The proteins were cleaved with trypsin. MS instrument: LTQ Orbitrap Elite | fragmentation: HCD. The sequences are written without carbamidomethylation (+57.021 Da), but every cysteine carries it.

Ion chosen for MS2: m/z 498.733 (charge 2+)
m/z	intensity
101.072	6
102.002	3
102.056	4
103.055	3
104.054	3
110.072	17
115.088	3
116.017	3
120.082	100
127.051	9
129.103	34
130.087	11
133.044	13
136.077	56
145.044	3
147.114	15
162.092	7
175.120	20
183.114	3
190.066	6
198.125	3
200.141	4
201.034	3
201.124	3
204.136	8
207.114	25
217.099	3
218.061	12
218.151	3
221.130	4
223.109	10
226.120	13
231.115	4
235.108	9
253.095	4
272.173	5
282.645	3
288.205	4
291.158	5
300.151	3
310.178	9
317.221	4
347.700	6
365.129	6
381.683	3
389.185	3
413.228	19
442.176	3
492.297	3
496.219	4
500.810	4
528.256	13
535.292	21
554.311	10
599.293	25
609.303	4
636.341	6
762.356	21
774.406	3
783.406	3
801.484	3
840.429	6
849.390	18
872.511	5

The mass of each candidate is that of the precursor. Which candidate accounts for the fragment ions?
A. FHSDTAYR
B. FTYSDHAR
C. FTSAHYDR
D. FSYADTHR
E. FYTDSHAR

Option D: FSYADTHR. Matched fragment ions of the b and y series: 2 for A, 2 for B, 2 for C, 9 for D and 2 for E.

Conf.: 99%
Marked peaks: 175.120 y1 | 413.228 y3 | 528.256 y4 | 599.293 y5 | 300.151 y5^2 | 762.356 y6 | 381.683 y6^2 | 849.390 y7 | 235.108 b2 | 217.099 b2-H2O | 207.114 a2 | 110.072 imm(H) | 120.082 imm(F) | 136.077 imm(Y)